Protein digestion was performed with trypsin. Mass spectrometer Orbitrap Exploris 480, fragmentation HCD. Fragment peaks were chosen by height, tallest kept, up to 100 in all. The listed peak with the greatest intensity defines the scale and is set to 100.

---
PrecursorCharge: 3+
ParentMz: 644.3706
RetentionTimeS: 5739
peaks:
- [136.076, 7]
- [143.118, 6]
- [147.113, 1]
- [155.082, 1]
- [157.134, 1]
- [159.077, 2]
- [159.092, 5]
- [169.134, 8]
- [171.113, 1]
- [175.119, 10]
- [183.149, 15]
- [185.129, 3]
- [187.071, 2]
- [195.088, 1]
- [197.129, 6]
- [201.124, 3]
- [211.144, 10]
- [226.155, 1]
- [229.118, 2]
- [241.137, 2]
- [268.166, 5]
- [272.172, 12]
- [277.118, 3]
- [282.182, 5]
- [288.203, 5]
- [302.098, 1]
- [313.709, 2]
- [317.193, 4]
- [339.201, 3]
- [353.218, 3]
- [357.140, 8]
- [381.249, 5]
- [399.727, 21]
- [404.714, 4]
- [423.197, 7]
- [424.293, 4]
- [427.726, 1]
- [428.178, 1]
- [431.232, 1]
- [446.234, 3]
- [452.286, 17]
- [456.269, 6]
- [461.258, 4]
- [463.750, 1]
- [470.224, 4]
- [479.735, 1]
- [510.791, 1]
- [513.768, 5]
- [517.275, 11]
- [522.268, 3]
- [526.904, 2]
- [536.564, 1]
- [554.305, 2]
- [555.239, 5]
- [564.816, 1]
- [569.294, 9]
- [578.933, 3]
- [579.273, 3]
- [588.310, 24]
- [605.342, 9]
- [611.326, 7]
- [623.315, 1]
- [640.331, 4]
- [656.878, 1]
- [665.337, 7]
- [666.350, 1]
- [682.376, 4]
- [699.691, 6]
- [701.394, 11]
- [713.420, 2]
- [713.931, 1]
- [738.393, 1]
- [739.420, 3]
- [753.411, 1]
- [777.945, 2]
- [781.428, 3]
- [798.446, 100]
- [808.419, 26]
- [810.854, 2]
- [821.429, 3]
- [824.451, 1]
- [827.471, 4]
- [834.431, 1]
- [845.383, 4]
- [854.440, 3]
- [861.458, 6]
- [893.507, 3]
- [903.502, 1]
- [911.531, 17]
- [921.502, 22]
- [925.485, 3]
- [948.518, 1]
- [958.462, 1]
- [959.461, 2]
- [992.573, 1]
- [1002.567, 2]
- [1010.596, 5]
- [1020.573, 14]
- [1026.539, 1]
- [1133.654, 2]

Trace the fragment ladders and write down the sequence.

From precursor m/z 644.3706 and charge 3+, the neutral mass comes to 1930.090 Da.

Starting from water plus a proton (19.018), the y series reads from the C-terminus:
y1 175.119: +156.101 = R
y3 317.193: +142.074 = perhaps A + A
y4 446.234: +129.041 = E
y5 517.275: +71.041 = A
y6 588.310: +71.035 = A
y7 701.394: +113.084 = L/I
y8 798.446: +97.052 = P
y9 911.531: +113.085 = L/I
y10 1010.596: +99.065 = V
Taking the last y ion from MH+ leaves 920.50 = a stretch of undetermined residues

From the N-terminus, the b series, with one proton (1.007) as its origin:
b2 197.129: +196.122 = a gap consistent with P + V
b3 268.166: +71.037 = A
b4 381.249: +113.083 = L/I
b5 452.286: +71.037 = A
b ion 808.419: +356.133 = a stretch of undetermined residues
b ion 921.502: +113.083 = L/I
b ion 1020.573: +99.071 = V
b ion 1133.654: +113.081 = L/I

Together the steps give <gap 196.122>ALA<gap 356.133>LVLPLAAE<gap 142.074>R, with each open stretch written as its mass. Read L as L or I.

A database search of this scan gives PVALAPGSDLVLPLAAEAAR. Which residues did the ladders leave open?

The gap of 196.122 is PV, calculated 196.121.
The gap of 356.133 is PGSD, calculated 356.133.
The gap of 142.074 is AA, calculated 142.074.
The peptide's calculated mass is 1930.089 Da.

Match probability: 99%
Peaks accounted for:
mz,ion
798.446,y8
808.419,b9
588.310,y6
921.502,b10
399.727,y8^2
452.286,b5
911.531,y9
183.149,internal LP-CO
1020.573,b11
517.275,y5
701.394,y7
175.119,y1
211.144,internal LP
569.294,internal PGSDLV
357.140,internal PGSD
169.134,a2
143.118,internal VA-CO
456.269,y9^2
197.129,b2
282.182,internal LAP
381.249,b4
268.166,b3
1010.596,y10
470.224,internal PGSDL
317.193,y3
424.293,a5
446.234,y4
185.129,internal AL
201.124,internal DL-CO
893.507,a10
339.201,internal LAPG
353.218,internal ALAP
229.118,internal DL
1133.654,b12
1002.567,b11-H2O
157.134,internal AL-CO
171.113,internal VA
992.573,a11
155.082,internal PG